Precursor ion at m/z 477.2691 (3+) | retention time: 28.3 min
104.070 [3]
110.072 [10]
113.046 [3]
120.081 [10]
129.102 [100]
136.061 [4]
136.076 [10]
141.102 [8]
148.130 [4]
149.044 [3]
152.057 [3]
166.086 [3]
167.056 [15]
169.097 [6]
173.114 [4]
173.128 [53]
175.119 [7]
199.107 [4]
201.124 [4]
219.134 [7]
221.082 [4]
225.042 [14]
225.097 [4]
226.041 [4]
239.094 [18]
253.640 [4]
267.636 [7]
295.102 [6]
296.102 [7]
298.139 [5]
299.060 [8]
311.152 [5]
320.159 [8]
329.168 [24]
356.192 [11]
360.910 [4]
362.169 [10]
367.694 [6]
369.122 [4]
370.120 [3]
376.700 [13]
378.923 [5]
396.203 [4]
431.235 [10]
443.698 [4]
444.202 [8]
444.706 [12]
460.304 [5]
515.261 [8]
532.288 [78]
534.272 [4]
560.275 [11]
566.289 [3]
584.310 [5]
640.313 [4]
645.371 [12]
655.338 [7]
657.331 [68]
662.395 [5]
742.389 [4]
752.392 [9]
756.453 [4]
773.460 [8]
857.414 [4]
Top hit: RLFDIKPEQQR
Estimated confidence: high, 99%
Bond coverage: 6 of 10 | Species: Homo sapiens | Neutral mass: 1428.785 Da | Order not fixed by the main ion series: R1-D4
Annotation:
- 120.081: imm(F)
- 175.119: y1
- 320.159: y5-H2O++
- 329.168: y5++
- 431.235: y3
- 515.261: b4-NH3
- 532.288: b4
- 560.275: y4
- 645.371: b5
- 657.331: y5
- 773.460: b6

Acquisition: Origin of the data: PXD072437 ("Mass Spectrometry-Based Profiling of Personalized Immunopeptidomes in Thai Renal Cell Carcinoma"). Source organism: Homo sapiens. Sample conditions: material: kidney tumour tissue; clinical group: renal cell carcinoma; extract: HLA class I immunopeptides (W6/32 immunoprecipitation); fraction: 2. These are peptides measured without any protease digest. The mass spectrometer was Q Exactive HF.